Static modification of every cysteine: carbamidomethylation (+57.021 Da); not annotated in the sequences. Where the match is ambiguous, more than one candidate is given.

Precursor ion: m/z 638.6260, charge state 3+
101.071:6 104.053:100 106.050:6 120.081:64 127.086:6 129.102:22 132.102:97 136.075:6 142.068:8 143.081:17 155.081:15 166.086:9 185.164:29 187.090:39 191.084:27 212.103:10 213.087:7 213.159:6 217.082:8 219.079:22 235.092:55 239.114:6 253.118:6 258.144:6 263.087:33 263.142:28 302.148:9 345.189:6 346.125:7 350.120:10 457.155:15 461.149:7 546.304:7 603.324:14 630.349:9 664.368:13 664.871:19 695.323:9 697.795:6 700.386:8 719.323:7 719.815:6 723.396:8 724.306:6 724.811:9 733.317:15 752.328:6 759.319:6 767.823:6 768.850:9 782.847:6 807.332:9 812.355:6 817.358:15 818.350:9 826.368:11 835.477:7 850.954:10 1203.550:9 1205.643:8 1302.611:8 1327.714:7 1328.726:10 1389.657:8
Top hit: MMSEEKAKDEQSAVSML
Probability correct: 99%
Modifications: none; Formula: C77H132N20O30S3; Monoisotopic mass: 1912.8580 Da; Explained intensity: 50%; Backbone bonds with an ion: 8 of 16; Source protein: Spectrin beta chain, non-erythrocytic 1 (SPTBN1, Q01082); Protein positions: 1615-1631; Protein's organism: Homo sapiens; Neutral mass: 1912.856 Da; Residues whose order the peaks leave open: E4-A7, K8-S12
Marked peaks:
101.071,immonium Q
104.053,immonium M
132.102,y1
191.084,internal MS-CO
217.082,internal SE
219.079,internal MS
235.092,a2
258.144,internal EK
263.087,b2
263.142,y2
346.125,internal SEE
350.120,b3
461.149,b4-H2O
697.795,b12²⁺
724.306,b13-H2O²⁺
724.811,b13-H2O²⁺ M+1
733.317,b13²⁺
782.847,b14²⁺
807.332,b7
817.358,b15-H2O²⁺
826.368,b15²⁺

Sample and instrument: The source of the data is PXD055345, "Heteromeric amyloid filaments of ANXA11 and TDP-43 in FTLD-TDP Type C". This sample is of Homo sapiens origin. Experimental condition: material: prefrontal cortex, sarkosyl-insoluble filament extract; clinical group: FTLD-TDP type C; extract: sarkosyl-insoluble, chymotrypsin digest; fraction: 1. Enzyme: chymotrypsin. Instrument: Q Exactive Plus (fragmentation by HCD).